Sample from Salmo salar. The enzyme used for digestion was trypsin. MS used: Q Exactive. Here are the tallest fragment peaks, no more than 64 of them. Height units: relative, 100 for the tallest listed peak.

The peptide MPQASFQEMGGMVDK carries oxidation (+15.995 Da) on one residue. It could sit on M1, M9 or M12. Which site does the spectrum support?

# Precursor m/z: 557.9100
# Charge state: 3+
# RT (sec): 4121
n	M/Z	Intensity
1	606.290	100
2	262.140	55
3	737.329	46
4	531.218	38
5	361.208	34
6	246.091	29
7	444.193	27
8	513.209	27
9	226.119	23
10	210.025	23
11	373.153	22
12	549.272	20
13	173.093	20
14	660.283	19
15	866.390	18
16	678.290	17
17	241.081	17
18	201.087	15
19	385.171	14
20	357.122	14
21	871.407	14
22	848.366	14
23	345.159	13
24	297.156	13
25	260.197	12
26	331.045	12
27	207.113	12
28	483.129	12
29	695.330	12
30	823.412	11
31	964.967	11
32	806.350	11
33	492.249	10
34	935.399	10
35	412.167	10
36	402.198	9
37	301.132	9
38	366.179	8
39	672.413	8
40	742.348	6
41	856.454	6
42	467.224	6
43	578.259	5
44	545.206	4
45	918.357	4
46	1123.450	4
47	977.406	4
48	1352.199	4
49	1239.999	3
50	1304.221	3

Ion evidence (b4 at 444.193, b5 at 531.218 and y7 at 737.329) fits M1, not M9. It is M1, and not M12, that fits b5 at 531.218, y6 at 606.290 and y7 at 737.329. The peptide is M(+15.99)PQASFQEMGGMVDK, with the modification on M1.

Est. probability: 0.99
Peak identities:
606.290: y6
262.140: y2
737.329: y7
531.218: b5
361.208: y3
246.091: internal MGG
444.193: b4
513.209: b5-H2O
226.119: internal PQ
373.153: b3
549.272: y5
660.283: b6-H2O
866.390: y8
678.290: b6
848.366: y8-H2O
345.159: a3
297.156: internal PQA
806.350: b7
492.249: y4
935.399: b8
742.348: b7-CH4SO
467.224: b5-CH4SO
918.357: b8-NH3
1123.450: b10
977.406: y9-NH3